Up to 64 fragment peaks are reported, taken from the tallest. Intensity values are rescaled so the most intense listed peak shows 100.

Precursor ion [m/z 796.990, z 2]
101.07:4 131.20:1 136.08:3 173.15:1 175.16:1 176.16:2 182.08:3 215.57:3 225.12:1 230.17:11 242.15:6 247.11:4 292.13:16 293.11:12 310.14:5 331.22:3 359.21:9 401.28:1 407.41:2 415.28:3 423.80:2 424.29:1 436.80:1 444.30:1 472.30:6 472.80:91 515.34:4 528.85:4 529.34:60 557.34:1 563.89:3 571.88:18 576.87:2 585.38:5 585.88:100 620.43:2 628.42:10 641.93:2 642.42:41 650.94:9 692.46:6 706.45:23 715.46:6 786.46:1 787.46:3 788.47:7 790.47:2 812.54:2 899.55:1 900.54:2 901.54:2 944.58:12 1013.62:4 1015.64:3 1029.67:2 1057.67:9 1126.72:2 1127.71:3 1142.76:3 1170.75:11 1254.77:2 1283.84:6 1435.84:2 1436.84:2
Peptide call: (tmt)-EIK(tmt)DILIQY (confident, 99%)
Mods: a TMT 6/10/11-plex tag on the N-terminus and a TMT 6/10/11-plex tag on K3
Molecular formula: C69[13C]8H127N13[15N]2O20
Protein: Small ribosomal subunit protein uS9 (RPS16, P62249)
Residues: 107-115
Organism: Homo sapiens
Observed mass: 1591.965 Da
Order not shown by the fragments: K3-D4
Interpreted peaks: 101.07 imm(Q), 136.08 imm(Y), 182.08 y1, 230.17 intact tag, 242.15 internal IQ, 292.13 y2-H2O, 293.11 y2-NH3, 310.14 y2, 331.22 a1, 359.21 b1, 444.30 a2, 472.30 b2, 472.80 b4^2, 529.34 b5^2, 576.87 b6-H2O^2, 585.88 b6^2, 642.42 b7^2, 706.45 b8^2, 788.47 precursor-NH3^2, 944.58 b4, 1029.67 a5, 1057.67 b5, 1142.76 a6, 1170.75 b6, 1283.84 b7

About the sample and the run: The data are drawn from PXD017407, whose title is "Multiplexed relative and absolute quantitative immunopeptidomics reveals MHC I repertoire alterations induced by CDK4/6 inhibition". The analysed material came from Homo sapiens. Sample conditions: strain: SK-MEL-28; material: cultured cells; extract: MHC class I immunoprecipitated peptides. Proteins were digested with trypsin. Instrument: Q Exactive HF; fragmentation: HCD.